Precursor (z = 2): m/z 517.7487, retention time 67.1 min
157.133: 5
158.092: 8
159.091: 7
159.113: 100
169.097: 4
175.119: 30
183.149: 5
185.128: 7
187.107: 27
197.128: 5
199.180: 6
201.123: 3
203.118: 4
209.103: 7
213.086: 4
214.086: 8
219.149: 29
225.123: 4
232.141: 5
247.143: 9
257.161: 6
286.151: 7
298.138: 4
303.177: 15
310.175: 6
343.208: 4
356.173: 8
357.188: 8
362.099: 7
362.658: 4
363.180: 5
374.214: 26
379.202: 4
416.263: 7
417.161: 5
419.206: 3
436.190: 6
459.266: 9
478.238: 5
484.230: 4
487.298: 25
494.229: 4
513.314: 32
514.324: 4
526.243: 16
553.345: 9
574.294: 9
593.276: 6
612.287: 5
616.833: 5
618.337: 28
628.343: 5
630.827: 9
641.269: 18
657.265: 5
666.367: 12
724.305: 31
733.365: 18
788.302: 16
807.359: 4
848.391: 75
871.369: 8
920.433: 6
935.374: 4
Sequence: SVDDMIAGAR
ID confidence: very high
Monoisotopic mass: 1033.4862 Da; Mass error: -3.3 ppm; Share of listed intensity explained: 51%; Protein match: Cysteine--tRNA ligase (cysS, Q5LRJ6); Location: 163-172; Species: Ruegeria pomeroyi; Precursor neutral mass: 1033.483 Da
Labelled peaks:
y1	175.119
y3	303.177
y4	374.214
y5	487.298
y6	618.337
y7	733.365
y8	848.391
b2	187.107
b4	417.161
y1-NH3	158.092
y3-NH3	286.151
y4-NH3	357.188
b2-H2O	169.097
a2	159.113
internal IA-CO	157.133
internal IA	185.128
internal DDM	362.099
Probable co-eluting peptide: VFM(ox)DYMGR (2+, m/z 517.72): y2 232.141, b2 247.143, y3 363.180, y4 526.243, y5 641.269, y6 788.302, y7 935.374

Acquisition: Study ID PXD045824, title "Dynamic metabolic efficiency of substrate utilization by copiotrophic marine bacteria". The study's record names Alteromonas macleodii and Ruegeria pomeroyi DSS-3. Experimental condition: strain: DSS-3; material: cells; medium: acetate. Peptides were produced with trypsin as the protease. Mass spectrometer: Orbitrap Fusion.